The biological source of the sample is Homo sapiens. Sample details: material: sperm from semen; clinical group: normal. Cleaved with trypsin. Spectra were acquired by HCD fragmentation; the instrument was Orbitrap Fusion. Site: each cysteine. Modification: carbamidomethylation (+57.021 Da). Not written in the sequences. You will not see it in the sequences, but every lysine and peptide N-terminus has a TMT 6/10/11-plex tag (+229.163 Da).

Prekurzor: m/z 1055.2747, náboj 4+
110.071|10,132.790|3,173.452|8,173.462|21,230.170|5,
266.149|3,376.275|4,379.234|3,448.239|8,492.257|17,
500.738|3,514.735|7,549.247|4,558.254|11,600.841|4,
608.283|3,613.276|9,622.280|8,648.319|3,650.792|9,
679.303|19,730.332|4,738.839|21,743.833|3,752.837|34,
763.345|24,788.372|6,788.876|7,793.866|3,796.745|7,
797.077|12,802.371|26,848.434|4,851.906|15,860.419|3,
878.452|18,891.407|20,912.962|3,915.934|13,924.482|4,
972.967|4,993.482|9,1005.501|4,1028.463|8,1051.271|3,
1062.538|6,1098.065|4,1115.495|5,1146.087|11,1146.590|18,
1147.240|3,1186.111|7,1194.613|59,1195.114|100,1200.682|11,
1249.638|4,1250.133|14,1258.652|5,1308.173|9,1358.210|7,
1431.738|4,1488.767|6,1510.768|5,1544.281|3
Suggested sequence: W(+31.99)AEDQHSQGGFVVQPPALWQTEKDDWTVPYGR [0.90]
Modified residues: dioxidation on W1; Calculated mass: 4217.0649 Da; Precursor mass error: +1.1 ppm; Matched intensity: 77%; Bond coverage: 19 of 31; Protein match: L-amino-acid oxidase (IL4I1, Q96RQ9); Location: 444-475; Species: Homo sapiens; Measured neutral mass: 4217.070 Da
Interpreted peaks: [(110.07, "immonium H"), (230.17, "tag ion"), (266.15, "PPA internal"), (379.23, "PPAL internal"), (448.24, "b1"), (492.26, "y4"), (514.74, "b6++"), (549.25, "b7-H2O++"), (558.25, "b7++"), (613.28, "b8-H2O++"), (622.28, "b8++"), (648.32, "b3"), (650.79, "b9++"), (679.30, "b10++"), (743.83, "b11-H2O++"), (752.84, "b11++"), (763.35, "b4"), (796.75, "y18+++"), (797.08, "y18+++ 13C"), (802.37, "b12++"), (848.43, "y12++"), (851.91, "b13++"), (878.45, "y7"), (891.41, "b5"), (915.93, "b14++"), (993.48, "y8"), (1005.50, "y14++"), (1028.46, "b6"), (1115.50, "b7"), (1146.09, "y17++"), (1146.59, "y17++ 13C"), (1194.61, "y18++"), (1195.11, "y18++ 13C"), (1249.64, "y19-H2O++"), (1250.13, "y19-NH3++"), (1258.65, "y19++"), (1308.17, "y20++")]